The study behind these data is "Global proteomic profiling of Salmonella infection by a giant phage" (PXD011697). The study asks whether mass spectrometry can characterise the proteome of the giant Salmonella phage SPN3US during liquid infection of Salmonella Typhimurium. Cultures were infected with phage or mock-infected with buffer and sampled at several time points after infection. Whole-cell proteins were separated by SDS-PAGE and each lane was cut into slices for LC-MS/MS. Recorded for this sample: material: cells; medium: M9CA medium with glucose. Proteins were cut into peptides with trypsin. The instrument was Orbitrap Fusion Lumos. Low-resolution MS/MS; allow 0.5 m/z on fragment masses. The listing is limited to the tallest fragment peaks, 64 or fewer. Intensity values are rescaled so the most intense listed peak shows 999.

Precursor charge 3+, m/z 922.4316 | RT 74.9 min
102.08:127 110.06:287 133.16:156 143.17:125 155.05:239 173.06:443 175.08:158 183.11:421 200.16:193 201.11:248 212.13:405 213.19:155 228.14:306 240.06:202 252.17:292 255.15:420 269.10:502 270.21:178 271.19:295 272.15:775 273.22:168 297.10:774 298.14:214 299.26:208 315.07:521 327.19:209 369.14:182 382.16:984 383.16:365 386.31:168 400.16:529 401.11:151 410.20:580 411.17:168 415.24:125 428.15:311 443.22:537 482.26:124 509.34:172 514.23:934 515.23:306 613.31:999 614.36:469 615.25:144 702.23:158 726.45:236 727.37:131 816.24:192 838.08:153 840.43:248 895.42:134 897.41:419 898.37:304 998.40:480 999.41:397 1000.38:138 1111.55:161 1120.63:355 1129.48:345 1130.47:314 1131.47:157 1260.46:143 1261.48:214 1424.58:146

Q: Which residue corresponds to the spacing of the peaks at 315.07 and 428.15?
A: Difference 113.08, in line with leucine or isoleucine (L/I) (residue mass 113.08).

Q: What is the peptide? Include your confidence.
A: {"EAGGIVSDFTGGHNYMMTGNIVAGNPR": 0.99}

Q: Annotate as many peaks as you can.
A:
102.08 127 a1
110.06 287 H immonium
133.16 156 n/a
143.17 125 n/a
155.05 239 n/a
173.06 443 a2
175.08 158 y1
183.11 421 n/a
200.16 193 n/a
201.11 248 b2
212.13 405 n/a
213.19 155 n/a
228.14 306 n/a
240.06 202 b3-H2O
252.17 292 n/a
255.15 420 n/a
269.10 502 n/a
270.21 178 n/a
271.19 295 n/a
272.15 775 y2
273.22 168 n/a
297.10 774 b4-H2O
298.14 214 n/a
299.26 208 n/a
315.07 521 b4
327.19 209 n/a
369.14 182 y3-NH3
382.16 984 n/a
383.16 365 n/a
386.31 168 y3
400.16 529 n/a
401.11 151 n/a
410.20 580 b5-H2O
411.17 168 b5-H2O M+1
415.24 125 n/a
428.15 311 b5
443.22 537 y4
482.26 124 n/a
509.34 172 n/a
514.23 934 y5
515.23 306 y5 M+1
613.31 999 y6
614.36 469 n/a
615.25 144 n/a
702.23 158 n/a
726.45 236 y7
727.37 131 y7 M+1
816.24 192 n/a
838.08 153 y15 2+
840.43 248 y8
895.42 134 n/a
897.41 419 y9
898.37 304 y9 M+1
998.40 480 y10
999.41 397 n/a
1000.38 138 n/a
1111.55 161 n/a
1120.63 355 n/a
1129.48 345 y11
1130.47 314 n/a
1131.47 157 n/a
1260.46 143 y12
1261.48 214 n/a
1424.58 146 n/a

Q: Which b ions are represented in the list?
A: b2, b4 and b5.

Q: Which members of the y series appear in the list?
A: y1, y2, y3, y4, y5, y6, y7, y8, y9, y10, y11, y12 and y15.

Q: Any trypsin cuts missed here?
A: No.